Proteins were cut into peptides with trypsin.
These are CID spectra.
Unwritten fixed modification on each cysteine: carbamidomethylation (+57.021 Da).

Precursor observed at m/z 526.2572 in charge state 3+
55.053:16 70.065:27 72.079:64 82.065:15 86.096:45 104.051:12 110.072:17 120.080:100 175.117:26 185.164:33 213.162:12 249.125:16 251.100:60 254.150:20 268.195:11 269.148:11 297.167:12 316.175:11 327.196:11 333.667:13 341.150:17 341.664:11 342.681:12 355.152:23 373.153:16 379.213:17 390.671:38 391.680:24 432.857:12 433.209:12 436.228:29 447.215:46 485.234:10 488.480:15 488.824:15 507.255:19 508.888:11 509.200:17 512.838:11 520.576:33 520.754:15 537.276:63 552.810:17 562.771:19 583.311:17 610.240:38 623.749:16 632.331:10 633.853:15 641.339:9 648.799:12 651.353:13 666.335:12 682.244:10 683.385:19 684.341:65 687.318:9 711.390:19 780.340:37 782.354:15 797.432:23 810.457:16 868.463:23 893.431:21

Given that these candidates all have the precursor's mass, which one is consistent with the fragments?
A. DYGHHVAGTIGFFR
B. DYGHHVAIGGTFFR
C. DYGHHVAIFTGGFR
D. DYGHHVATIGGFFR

DYGHHVAIFTGGFR, listed as C. Number of matched b and y ions: 8 for A, 12 for B, 16 for C and 8 for D.

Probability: 90%
Fragment annotation: 120.08 [immonium F], 684.34 [y6], 72.08 [immonium V], 537.28 [y5], 251.10 [a2], 447.22 [b8++], 86.10 [immonium L/I], 390.67 [b7++], 610.24 [b5], 780.34 [b7], 520.58 [parent-NH3+++], 436.23 [y4], 175.12 [y1], 868.46 [y8], 355.15 [b6++], 797.43 [y7], 893.43 [b8], 379.21 [y3], 110.07 [immonium H], 552.81 [y10++], 520.75 [b9++], 333.67 [y6-H2O++], 666.34 [y6-H2O], 342.68 [y6++], 641.34 [y12-NH3++]